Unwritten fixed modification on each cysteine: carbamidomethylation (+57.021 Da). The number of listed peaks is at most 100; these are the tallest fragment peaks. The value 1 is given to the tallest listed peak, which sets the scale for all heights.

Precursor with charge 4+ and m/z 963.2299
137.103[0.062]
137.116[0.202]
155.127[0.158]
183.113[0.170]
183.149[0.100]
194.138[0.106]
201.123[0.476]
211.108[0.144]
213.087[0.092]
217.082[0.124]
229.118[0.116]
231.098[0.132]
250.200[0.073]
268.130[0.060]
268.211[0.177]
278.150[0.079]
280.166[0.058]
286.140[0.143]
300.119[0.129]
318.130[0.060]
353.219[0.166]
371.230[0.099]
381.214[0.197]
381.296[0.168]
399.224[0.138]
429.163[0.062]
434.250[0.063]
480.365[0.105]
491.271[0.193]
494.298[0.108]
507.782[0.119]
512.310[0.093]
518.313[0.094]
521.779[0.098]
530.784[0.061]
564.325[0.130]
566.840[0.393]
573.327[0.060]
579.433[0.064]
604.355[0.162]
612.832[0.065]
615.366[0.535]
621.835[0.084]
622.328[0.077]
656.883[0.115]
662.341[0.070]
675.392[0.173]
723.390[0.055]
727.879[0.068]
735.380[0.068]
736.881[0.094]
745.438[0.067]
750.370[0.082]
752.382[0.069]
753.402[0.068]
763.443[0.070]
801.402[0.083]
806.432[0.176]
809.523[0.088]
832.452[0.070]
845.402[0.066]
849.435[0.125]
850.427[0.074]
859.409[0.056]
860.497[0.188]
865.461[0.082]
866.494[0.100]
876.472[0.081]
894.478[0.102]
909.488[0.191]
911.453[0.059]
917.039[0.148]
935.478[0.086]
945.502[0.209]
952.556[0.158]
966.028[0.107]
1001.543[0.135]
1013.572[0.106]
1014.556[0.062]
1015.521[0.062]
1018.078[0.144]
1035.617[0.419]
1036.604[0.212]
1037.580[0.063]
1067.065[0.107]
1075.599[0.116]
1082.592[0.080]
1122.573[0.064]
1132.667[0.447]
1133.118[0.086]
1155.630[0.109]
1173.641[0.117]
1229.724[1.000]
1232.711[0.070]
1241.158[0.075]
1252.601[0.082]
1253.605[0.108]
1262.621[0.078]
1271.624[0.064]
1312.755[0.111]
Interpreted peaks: 1229.724: y11, 615.366: y11++, 201.123: a2, 1132.667: y10, 1035.617: y9, 566.840: y10++, 1036.604: y9 isotope, 137.116: y1-H2O, 381.214: b4-H2O, 909.488: y16++, 860.497: y16-H3PO4++, 268.211: y2, 381.296: y3, 155.127: y1, 952.556: y18-H3PO4++, 917.039: y17-H3PO4++, 211.108: b2-H2O, 1018.078: y19-H3PO4++, 286.140: b3, 399.224: b4, 1001.543: y18++, 231.098: internal ET, 300.119: internal SET-H2O, 217.082: internal SE, 1173.641: b11-H3PO4, 229.118: b2, 656.883: y12-H3PO4++, 1312.755: y12-H3PO4, 1253.605: b11-H2O, 494.298: b5-H2O, 1067.065: y19++, 966.028: y17++, 194.138: internal GK[Label:13C(6)15N(2)], 480.365: y4, 894.478: b8, 866.494: a8, 371.230: a4, 518.313: y9++, 512.310: b5, 213.087: internal ET-H2O, 809.523: y7, 1133.118: y21-H3PO4++, 876.472: b8-H2O, 1082.592: y20-H3PO4++, 1241.158: y23-H3PO4++, 250.200: y2-H2O, 763.443: b7, 745.438: b7-H2O, 579.433: y5, 1122.573: y20-H2O++, 1271.624: b11, 530.784: b10-H3PO4++, 318.130: internal SET, 268.130: b3-H2O, 911.453: b17-H3PO4++
Ranking:
  EVGLLK[Label:13C(6)15N(2)]DMS[Phospho]PLSETEMALGK[Label:13C(6)15N(2)]DVT[Phospho]PPPETEVVLIK[Label:13C(6)15N(2)] - high, 98%
Molecular formula: C144[13C]18H275N31[15N]6O60P2S2 | Precursor mass error: -1.1 ppm | Source protein: Microtubule-associated protein 4 (MAP4, P27816) | Residues: 499-532 | Order not fixed by the main ion series: E1-V2, K6-D7, S9-L11, S12-E15, G19-T23, P26-E27, T28-E29

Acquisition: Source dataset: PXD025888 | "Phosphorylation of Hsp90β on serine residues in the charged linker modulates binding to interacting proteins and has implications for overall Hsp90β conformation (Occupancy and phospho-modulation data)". The biological source of the sample is Homo sapiens. Which instrument? Orbitrap Fusion.